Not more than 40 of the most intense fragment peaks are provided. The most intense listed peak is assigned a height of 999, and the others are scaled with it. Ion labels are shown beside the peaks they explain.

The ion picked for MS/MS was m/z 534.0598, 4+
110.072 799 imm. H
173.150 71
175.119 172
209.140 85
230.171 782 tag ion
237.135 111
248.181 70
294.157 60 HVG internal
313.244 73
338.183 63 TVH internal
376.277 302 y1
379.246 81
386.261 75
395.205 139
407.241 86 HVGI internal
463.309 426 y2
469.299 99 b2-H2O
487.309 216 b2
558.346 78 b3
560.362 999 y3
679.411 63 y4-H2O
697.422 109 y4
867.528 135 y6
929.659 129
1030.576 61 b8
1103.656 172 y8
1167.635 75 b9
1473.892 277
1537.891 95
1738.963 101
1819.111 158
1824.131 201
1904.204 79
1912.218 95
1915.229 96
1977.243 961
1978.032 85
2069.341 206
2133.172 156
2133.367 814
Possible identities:
#1 EK[TMT6plex]ANGTTVHVGIHPSK[TMT6plex] | 99%
PTMs: a TMT 6/10/11-plex tag on K2 and a TMT 6/10/11-plex tag on K16; Theoretical neutral mass: 2132.2108 Da; Explained intensity: 51%; Bond coverage: 9 of 15; Precursor neutral mass: 2132.210 Da; Order taken from the database: E1-K2, N4-V8, G11-I12

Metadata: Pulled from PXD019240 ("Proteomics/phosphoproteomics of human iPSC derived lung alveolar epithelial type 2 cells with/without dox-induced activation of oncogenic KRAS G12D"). Sample source (organism): Homo sapiens. The sample: strain: iPSC line with NKX2-1 GFP and SFTPC tdTomato reporters; material: iPSC-derived alveolar epithelial type 2 cells; genotype: doxycycline-inducible KRAS G12D in AAVS1; extract: whole proteome; tmt mix: doxycycline vs vehicle. Digestion was done with trypsin. Spectrometer: Q Exactive HF-X. Fragment peaks have been charge-reduced to 1+ wherever their charge could be determined.